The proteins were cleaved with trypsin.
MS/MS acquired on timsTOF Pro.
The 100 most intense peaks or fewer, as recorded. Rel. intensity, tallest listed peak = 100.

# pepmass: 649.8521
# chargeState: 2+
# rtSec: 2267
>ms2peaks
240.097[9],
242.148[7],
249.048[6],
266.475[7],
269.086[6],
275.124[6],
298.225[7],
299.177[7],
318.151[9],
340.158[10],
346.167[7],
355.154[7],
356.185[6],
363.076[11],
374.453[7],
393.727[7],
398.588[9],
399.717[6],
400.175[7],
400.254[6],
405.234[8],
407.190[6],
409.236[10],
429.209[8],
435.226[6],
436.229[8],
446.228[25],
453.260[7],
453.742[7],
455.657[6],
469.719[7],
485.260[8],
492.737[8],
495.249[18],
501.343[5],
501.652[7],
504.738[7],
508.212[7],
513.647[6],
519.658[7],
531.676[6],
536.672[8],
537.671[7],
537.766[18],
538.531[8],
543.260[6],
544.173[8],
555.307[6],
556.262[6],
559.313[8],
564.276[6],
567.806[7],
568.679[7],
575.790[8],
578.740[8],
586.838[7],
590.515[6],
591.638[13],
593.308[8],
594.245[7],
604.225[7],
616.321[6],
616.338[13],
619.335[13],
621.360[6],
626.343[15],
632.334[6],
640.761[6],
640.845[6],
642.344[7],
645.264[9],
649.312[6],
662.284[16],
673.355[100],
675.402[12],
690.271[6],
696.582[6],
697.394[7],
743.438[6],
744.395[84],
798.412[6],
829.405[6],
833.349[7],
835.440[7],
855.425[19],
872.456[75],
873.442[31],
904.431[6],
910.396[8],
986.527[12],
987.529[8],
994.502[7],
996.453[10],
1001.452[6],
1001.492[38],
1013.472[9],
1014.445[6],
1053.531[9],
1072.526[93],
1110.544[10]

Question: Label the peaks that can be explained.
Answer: GLA internal = 242.148, AEQA internal = 400.175, b4-H2O = 409.236, y4-NH3 = 429.209, y4 = 446.228, y10-NH3²⁺ = 492.737, b5 = 555.307, y5 = 559.313, y12²⁺ = 593.308, y6 = 616.338, b6 = 626.343, parent-H2O²⁺ = 640.845, y7 = 673.355, y8 = 744.395, y9-NH3 = 855.425, y9 = 872.456, y10 = 1001.492, y11 = 1072.526

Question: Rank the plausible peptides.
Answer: LLAEQAGGLAAER
Match confidence: 99%

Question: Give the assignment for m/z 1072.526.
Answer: Ion y11 is the peak at m/z 1072.526: the last 11 residues (AEQAGGLAAER), charge 1+.